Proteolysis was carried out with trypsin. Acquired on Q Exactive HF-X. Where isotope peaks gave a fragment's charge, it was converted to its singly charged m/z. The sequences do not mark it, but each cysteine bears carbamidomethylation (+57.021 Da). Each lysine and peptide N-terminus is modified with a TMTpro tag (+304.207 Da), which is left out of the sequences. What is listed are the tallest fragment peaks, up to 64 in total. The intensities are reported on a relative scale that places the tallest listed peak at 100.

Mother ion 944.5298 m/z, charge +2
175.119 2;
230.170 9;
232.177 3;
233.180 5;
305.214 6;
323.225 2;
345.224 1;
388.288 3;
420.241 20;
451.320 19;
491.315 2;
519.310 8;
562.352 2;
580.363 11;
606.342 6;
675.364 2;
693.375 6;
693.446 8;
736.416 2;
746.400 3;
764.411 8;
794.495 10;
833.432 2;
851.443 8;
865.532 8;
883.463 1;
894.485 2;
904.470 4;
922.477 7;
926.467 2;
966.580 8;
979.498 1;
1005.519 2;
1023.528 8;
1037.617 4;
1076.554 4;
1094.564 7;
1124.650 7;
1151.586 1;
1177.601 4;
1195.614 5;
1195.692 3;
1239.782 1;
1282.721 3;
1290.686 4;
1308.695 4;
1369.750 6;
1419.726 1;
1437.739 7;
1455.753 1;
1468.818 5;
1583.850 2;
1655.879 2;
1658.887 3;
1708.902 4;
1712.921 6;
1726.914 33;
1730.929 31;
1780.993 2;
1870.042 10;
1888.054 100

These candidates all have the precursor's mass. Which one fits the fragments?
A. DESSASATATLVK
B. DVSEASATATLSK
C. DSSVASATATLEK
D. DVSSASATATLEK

D = DVSSASATATLEK.

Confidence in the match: 99%
Annotated peaks: y1 = 451.320, y2 = 580.363, y3 = 693.446, y4 = 794.495, y5 = 865.532, y6 = 966.580, y7 = 1037.617, y8 = 1124.650, y9 = 1195.692, y10 = 1282.721, y11 = 1369.750, y12 = 1468.818, b1 = 420.241, b2 = 519.310, b3 = 606.342, b4 = 693.375, b5 = 764.411, b6 = 851.443, b7 = 922.477, b8 = 1023.528, b9 = 1094.564, b10 = 1195.614, b11 = 1308.695, b12 = 1437.739, y2-H2O = 562.352, b4-H2O = 675.364, b5-H2O = 746.400, b6-H2O = 833.432, b7-H2O = 904.470, b8-H2O = 1005.519, b9-H2O = 1076.554, b10-H2O = 1177.601, b11-H2O = 1290.686, b12-H2O = 1419.726, a2 = 491.315, a5 = 736.416, a7 = 894.485, prec = 1888.054, whole tag = 305.214